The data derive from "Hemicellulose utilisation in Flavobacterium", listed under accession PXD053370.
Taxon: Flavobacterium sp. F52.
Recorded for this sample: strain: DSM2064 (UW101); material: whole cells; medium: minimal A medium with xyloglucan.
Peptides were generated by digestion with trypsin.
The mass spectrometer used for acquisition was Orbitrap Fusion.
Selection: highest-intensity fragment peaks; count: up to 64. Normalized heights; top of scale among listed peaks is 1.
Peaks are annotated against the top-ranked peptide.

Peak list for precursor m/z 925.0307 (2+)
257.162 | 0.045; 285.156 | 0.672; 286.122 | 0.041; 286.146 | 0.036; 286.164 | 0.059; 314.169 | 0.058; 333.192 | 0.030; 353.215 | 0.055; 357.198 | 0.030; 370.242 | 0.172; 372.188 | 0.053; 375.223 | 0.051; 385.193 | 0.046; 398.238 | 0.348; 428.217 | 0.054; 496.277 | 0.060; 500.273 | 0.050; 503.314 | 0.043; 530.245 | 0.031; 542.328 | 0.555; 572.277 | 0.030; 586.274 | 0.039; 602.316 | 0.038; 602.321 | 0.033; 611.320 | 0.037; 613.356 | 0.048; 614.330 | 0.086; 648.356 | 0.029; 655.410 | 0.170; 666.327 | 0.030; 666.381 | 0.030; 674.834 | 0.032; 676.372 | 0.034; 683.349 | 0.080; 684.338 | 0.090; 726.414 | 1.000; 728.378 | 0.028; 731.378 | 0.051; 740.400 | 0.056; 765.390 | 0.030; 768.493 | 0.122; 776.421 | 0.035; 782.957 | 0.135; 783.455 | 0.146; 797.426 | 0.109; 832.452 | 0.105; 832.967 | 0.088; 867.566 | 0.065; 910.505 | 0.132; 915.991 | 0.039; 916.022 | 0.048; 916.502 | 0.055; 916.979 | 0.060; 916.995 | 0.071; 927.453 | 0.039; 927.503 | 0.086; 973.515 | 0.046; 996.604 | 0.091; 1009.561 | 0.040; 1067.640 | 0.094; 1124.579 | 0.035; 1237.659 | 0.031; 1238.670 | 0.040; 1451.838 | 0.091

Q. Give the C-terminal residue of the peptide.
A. K = lysine.

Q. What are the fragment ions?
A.
* 542.328 = y5
* 655.410 = y6 +L
* 768.493 = y7 +L
* 867.566 = y8 +V
* 996.604 = y9 +E
* 1067.640 = y10 +A
* 726.414 = y14^2
* 782.957 = y15^2 +L
* 285.156 = b3 +GNL
* 398.238 = b4 +L
* 683.349 = b7 +PGM
* 666.327 = b7-NH3
* 765.390 = b8-NH3
* 257.162 = a3
* 370.242 = a4
* 916.022 = parent-H2O^2
* 286.122 = int. PGM
* 783.455 = y15^2 M+1

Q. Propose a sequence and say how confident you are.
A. GNLLPGMVAEVLLPLNAK (high, 98%)

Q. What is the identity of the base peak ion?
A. For m/z 726.414, the assignment is y14^2: the last 14 residues (PGMVAEVLLPLNAK), charge 2+.

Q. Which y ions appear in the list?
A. y5, y6, y7, y8, y9, y10, y14 and y15.

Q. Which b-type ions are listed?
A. b3, b4 and b7.

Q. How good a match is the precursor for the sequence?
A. The theoretical m/z is 925.0344, which gives an error of -4.0 ppm.